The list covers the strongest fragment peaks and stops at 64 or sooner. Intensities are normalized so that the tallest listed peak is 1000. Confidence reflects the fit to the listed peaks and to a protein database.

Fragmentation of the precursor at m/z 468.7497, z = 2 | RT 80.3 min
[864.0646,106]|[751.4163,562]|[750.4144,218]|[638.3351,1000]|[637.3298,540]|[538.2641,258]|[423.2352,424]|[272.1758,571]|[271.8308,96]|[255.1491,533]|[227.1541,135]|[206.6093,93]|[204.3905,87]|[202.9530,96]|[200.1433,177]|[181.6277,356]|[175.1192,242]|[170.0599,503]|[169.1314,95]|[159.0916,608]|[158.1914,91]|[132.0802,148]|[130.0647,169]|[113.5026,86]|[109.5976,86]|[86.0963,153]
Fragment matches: 175.1192 -> y1 +R, 423.2352 -> y3 +TF, 538.2641 -> y4 +D, 637.3298 -> y5 +V, 750.4144 -> y6 +L, 272.1758 -> a2, 86.0963 -> imm L/I, 159.0916 -> imm W
Peptide call: WLVDTFR
Estimated confidence: 99%
Modifications: none
Precursor mass error: -1.8 ppm
Cleavages seen: 5 of 6
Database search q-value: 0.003
Precursor neutral mass: 935.485 Da
Specificity: one end was not made by the enzyme

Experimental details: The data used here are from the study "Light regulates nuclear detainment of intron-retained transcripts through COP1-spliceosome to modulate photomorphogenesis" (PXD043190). Sample organism: Arabidopsis thaliana. The sample: genotype: DCS2 overexpression (YFP tag); treatment: immunoprecipitation bait DCS2 (YFP tag). Proteins were proteolysed with trypsin. Instrument: Orbitrap Fusion; fragmentation: HCD.